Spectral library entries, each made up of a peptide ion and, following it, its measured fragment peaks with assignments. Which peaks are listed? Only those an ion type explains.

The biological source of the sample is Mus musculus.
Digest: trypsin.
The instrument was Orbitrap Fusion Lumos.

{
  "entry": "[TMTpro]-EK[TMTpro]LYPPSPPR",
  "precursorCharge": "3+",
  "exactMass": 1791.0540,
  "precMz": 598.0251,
  "mass_to_charge": [136.0751,175.1179,255.1443,264.1332,272.1708,277.1583,282.1439,305.2127,325.6820,352.1966,369.2229,406.2610,434.2551,456.2556,553.3069,592.0228,633.3337,650.3600,813.4222,866.5555,926.5048,979.6387,1114.7080,1142.7010,1239.7509,1358.8070,1405.8280,1423.8409],
  "int": [5,19,5,4,3,3,6,12,5,27,17,4,22,3,20,3,14,90,19,11,14,28,13,100,6,10,12,20],
  "label": ["imm. Y","y1","y2-NH3","int. PPS-H2O","y2","y5 2+","int. PPS","whole tag","y6 2+","y3-NH3","y3","a1","b1","y4","y5","precursor-H2O 3+","y6-NH3","y6","y7","b2","y8","b3","a4","b4","b5","y9","b7-H2O","b7"]
}
Confidence: 99%

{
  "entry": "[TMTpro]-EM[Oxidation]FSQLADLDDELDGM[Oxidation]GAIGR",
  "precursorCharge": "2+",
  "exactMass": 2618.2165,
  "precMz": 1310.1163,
  "mass_to_charge": [158.0919,175.1183,232.1396,305.2137,328.1965,345.2242,406.2616,416.2603,434.2567,473.2820,517.2941,556.3199,581.2911,613.3408,664.3602,677.3398,728.3643,751.3938,815.3905,841.4508,879.4539,943.4531,970.4944,992.5346,1034.4919,1056.5359,1063.5730,1085.5209,1127.5598,1149.5088,1178.5995,1200.5472,1242.5922,1264.5479,1313.6335,1377.6276,1406.7053,1428.6532,1470.6925,1499.6987,1521.7352,1563.6932,1612.7843,1650.7802],
  "int": [3,9,8,13,3,3,18,4,33,10,12,3,8,100,10,29,11,8,6,9,16,11,31,16,7,7,6,33,5,4,23,8,9,4,34,7,8,13,5,19,6,5,9,5],
  "label": ["y1-NH3","y1","y2","whole tag","y3-NH3","y3","a1","y4","b1","y5","b2-CH4SO","y6-CH4SO","b2","y7-CH4SO","b3-CH4SO","y7","b3","b4-CH4SO","b4","y9-CH4SO","b5-CH4SO","b5","y10-CH4SO","b6-CH4SO","y10","b6","b7-CH4SO","y11-CH4SO","b7","y11","b8-CH4SO","y12-CH4SO","b8","y12","y13-CH4SO","y13","b10-CH4SO","y14-CH4SO","b10","y15-CH4SO","b11-CH4SO","y15","y16-CH4SO","b12-CH4SO"]
}
Confidence: 99%